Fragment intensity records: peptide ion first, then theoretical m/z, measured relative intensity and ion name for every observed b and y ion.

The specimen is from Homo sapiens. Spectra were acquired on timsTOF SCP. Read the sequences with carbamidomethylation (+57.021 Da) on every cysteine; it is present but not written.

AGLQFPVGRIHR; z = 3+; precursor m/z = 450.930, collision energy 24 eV
369.23 100 y6²⁺
417.76 88 y7²⁺
491.29 60 y8²⁺
555.32 82 y9²⁺
611.86 91 y10²⁺
638.38 61 y5
640.37 84 y11²⁺
834.51 17 y7

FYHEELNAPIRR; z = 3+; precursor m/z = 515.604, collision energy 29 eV
353.65 22 b5²⁺
363.72 51 y6²⁺
448.20 17 b3
484.79 38 y8²⁺
541.36 33 y4
549.31 100 y9²⁺
577.24 16 b4
612.39 8 y5
617.84 75 y10²⁺
699.37 24 y11²⁺
706.28 21 b5
726.44 19 y6
819.37 33 b6
839.52 31 y7
933.41 20 b7
968.56 17 y8
1004.45 22 b8

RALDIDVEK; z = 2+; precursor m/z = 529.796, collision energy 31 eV
375.22 88 y3
456.26 61 b4
569.34 23 b5
603.33 78 y5
684.37 50 b6
783.44 80 b7
912.48 100 b8

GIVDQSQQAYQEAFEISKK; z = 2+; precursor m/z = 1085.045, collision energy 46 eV
362.24 100 y3
475.32 60 y4
513.27 46 b5
600.30 34 b6
604.37 63 y5
728.36 55 b7
751.43 9 y6
822.47 8 y7
856.42 58 b8
927.45 60 b9
951.51 24 y8
1079.57 48 y9
1242.64 24 y10

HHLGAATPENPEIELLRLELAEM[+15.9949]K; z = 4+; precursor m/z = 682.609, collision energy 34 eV
275.13 33 b2
294.15 100 y2
294.16 38 b6²⁺
445.23 10 b4
457.73 7 b9²⁺
516.27 33 b5
563.28 36 b11²⁺
587.30 34 b6
607.31 31 y5
616.36 31 y10²⁺
680.88 27 y11²⁺
684.34 31 b13²⁺
688.35 24 b7
736.35 22 y6
737.42 34 y12²⁺
801.94 31 y13²⁺
805.40 24 b15²⁺
849.44 31 y7
850.47 49 y14²⁺
907.49 40 y15²⁺
914.45 36 b9
972.01 18 y16²⁺
1020.54 52 y17²⁺
1028.49 30 b10

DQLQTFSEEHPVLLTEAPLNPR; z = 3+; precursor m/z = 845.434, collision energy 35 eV
244.09 55 b2
357.18 60 b3
485.24 40 b4
586.28 55 b5
596.35 100 y5
660.39 84 y12²⁺
667.39 64 y6
728.92 64 y13²⁺
762.87 62 b13²⁺
793.44 75 y14²⁺
796.43 38 y7
819.41 60 b14²⁺
857.96 48 y15²⁺
897.48 27 y8
901.48 70 y16²⁺
969.98 56 b17²⁺
975.01 77 y17²⁺
1010.56 33 y9
1025.53 70 y18²⁺
1089.56 43 y19²⁺
1146.11 34 y20²⁺

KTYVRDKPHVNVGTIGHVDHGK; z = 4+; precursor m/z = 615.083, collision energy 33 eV
341.19 55 y3
346.68 100 y6²⁺
375.19 61 y7²⁺
431.73 54 y8²⁺
456.22 64 y4
510.76 70 y10²⁺
555.29 77 y5
560.30 56 y11²⁺
563.31 61 b9²⁺
612.85 80 b10²⁺
617.32 75 y12²⁺
648.38 94 b5
692.35 59 y6
719.40 59 b12²⁺
735.38 81 y14²⁺
747.91 82 b13²⁺
749.37 58 y7
763.41 26 b6
783.91 54 y15²⁺
798.44 73 b14²⁺
862.45 51 y8
883.49 78 b16²⁺
891.50 37 b7
963.50 19 y9
1001.55 37 b18²⁺
1119.59 31 y11

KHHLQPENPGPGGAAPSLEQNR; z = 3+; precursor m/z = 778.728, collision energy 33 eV
403.22 69 b3
417.22 47 y3
422.22 100 y7²⁺
492.75 80 b8²⁺
493.26 87 y9²⁺
541.28 92 b9²⁺
546.26 53 y4
569.79 83 b10²⁺
598.80 59 y12²⁺
644.36 66 b5
646.83 62 b12²⁺
659.35 56 y5
675.34 79 b13²⁺
675.84 75 y14²⁺
710.86 31 b14²⁺
746.38 45 b15²⁺
746.38 56 y6
838.42 38 b17²⁺
843.43 46 y7
845.91 62 y17²⁺
870.46 13 b7
909.94 59 y18²⁺
914.47 65 y8
959.48 68 b19²⁺
984.50 50 b8
985.51 22 y9
1099.55 43 y11
1138.58 38 b10
1196.60 37 y12
1292.65 5 b12
1420.71 6 b14

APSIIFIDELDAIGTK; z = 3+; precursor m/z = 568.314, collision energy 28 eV
359.21 59 y7²⁺
369.21 44 b4
418.27 67 y4
489.30 33 y5
604.33 35 y6
629.37 82 b6
717.41 40 y7
742.45 56 b7
846.46 60 y8
857.48 100 b8
986.52 81 b9

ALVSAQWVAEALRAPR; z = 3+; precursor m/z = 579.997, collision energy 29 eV
371.23 45 b4
406.74 100 y7²⁺
584.83 45 y10²⁺
648.86 45 y11²⁺
684.38 60 y12²⁺
727.90 48 y13²⁺
777.43 58 y14²⁺

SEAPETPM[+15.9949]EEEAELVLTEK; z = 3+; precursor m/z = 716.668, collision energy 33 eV
288.12 65 b3
377.20 62 y3
385.17 31 b4
490.29 90 y4
589.36 79 y5
615.26 100 b6
702.44 60 y6
712.31 44 b7
767.37 99 y13²⁺
817.90 69 y14²⁺
831.48 38 y7
902.52 55 y8
930.94 71 y16²⁺
966.46 68 y17²⁺
1031.56 30 y9